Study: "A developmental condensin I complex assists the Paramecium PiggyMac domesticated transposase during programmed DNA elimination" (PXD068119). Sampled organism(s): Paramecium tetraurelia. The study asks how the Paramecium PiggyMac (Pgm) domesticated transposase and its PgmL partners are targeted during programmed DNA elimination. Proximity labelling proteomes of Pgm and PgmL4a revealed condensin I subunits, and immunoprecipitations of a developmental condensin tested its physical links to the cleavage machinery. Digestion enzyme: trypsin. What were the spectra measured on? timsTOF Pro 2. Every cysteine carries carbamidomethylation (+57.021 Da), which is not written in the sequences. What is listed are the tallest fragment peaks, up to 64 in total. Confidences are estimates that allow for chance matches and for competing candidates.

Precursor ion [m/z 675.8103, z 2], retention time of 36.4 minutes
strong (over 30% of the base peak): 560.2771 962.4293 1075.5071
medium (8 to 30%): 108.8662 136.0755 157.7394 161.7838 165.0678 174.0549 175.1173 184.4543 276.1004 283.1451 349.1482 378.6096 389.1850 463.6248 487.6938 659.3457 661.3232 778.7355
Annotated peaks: 962.43 y8, 560.28 y5, 1075.51 y9, 661.32 y6, 276.10 b2, 389.19 b3, 175.12 y1
Likeliest peptide: M(ox)QIWDTAGQER
Confidence: 0.95
Runners-up: none in contention
Precursor error: +2.0 ppm | Explained intensity: 49% | Backbone bonds with an ion: 5 of 10 | Measured neutral mass: 1349.606 Da